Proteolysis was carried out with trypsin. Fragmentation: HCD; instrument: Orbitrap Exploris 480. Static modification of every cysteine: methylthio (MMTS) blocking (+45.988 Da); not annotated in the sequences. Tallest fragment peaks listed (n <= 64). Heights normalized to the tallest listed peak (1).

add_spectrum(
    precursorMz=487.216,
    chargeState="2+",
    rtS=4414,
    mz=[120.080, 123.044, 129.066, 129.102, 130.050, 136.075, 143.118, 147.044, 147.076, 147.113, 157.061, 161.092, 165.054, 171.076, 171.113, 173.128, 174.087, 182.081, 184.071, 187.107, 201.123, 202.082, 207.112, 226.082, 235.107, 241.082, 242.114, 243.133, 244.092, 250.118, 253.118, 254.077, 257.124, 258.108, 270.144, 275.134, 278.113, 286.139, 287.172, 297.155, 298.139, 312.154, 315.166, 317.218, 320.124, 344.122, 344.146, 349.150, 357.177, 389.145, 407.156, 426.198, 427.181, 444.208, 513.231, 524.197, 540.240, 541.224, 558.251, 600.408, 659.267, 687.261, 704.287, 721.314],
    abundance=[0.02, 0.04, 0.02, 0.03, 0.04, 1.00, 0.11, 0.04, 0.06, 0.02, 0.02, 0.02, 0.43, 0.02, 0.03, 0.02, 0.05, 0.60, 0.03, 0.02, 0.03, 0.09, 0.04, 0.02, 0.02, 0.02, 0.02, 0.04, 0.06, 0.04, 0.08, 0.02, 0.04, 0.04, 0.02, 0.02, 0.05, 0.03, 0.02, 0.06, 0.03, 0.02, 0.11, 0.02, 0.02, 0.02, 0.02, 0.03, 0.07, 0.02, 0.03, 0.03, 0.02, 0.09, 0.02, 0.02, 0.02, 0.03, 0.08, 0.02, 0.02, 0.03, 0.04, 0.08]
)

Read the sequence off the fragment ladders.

The precursor ion (m/z 487.216, charge 2+) has a neutral mass of 972.417 Da.

y series read C-terminus first; origin at water plus a proton (19.018):
y1 182.081: +163.063 = Y
y2 253.118: +71.037 = A
y(n) 659.267: +406.149 = an unread stretch
Gap from the last y ion to MH+: 314.16 = a gap, perhaps K + W, or Q + W

The b-ion series, read from the N-terminus, with a start of 1.007 (one proton):
b2 202.082: +201.075 = a gap, perhaps N + S
b3 315.166: +113.084 = L/I
b4 444.208: +129.042 = E
b5 558.251: +114.043 = N
b6 721.314: +163.063 = Y
Whole peptide (MH+, less water) minus the last b ion: 234.10 = a gap, perhaps A + Y, or F + S, or H + P

These singly charged ions give only part of the sequence: [gap 201.075]LENYAY. Leu and Ile weigh the same, so both are written L.

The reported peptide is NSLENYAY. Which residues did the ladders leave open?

NS accounts for the 201.075 gap (calc. 201.075).
Whole peptide: calculated 972.419 Da, measured 972.417.

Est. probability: 0.99
Assignments: 136.075 (imm. Y) | 173.128 (internal SL-CO) | 174.087 (a2+) | 182.081 (y1+) | 184.071 (b2-H2O+) | 201.123 (internal SL) | 202.082 (b2+) | 226.082 (internal EN-H2O) | 235.107 (y2-H2O+) | 243.133 (internal LE) | 244.092 (internal EN) | 250.118 (internal NY-CO) | 253.118 (y2+) | 278.113 (internal NY) | 287.172 (a3+) | 297.155 (b3-H2O+) | 298.139 (b3-NH3+) | 315.166 (b3+) | 349.150 (internal NYA) | 357.177 (internal LEN) | 389.145 (internal ENY-H2O) | 407.156 (internal ENY) | 426.198 (b4-H2O+) | 427.181 (b4-NH3+) | 444.208 (b4+) | 540.240 (b5-H2O+) | 541.224 (b5-NH3+) | 558.251 (b5+) | 659.267 (y5+) | 704.287 (b6-NH3+) | 721.314 (b6+)